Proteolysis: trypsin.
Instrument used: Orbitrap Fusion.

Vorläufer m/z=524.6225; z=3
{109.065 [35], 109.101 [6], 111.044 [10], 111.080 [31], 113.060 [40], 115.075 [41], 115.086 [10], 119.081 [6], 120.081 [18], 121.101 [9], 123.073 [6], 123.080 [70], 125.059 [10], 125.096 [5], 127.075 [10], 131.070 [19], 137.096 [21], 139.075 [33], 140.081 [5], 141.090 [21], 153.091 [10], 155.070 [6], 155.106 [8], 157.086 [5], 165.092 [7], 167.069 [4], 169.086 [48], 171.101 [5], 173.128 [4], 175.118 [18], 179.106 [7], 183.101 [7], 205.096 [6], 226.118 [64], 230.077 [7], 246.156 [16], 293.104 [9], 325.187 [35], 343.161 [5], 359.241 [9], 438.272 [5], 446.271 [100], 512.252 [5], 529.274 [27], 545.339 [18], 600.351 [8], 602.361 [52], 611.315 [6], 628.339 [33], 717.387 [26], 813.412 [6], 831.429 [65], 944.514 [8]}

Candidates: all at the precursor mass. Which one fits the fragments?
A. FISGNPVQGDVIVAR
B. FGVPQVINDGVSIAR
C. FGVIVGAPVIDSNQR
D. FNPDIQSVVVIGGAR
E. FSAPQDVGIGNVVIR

Answer: B

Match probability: 99%
Ion assignments: imm F (120.081) | y1 (175.118) | b2 (205.096) | y2 (246.156) | internal VPQ (325.187) | internal IND (343.161) | y3 (359.241) | internal PQVI (438.272) | y4 (446.271) | b5-NH3 (512.252) | b5 (529.274) | y5 (545.339) | a6 (600.351) | y6 (602.361) | b6-NH3 (611.315) | b6 (628.339) | y7 (717.387) | y8-H2O (813.412) | y8 (831.429) | y9 (944.514)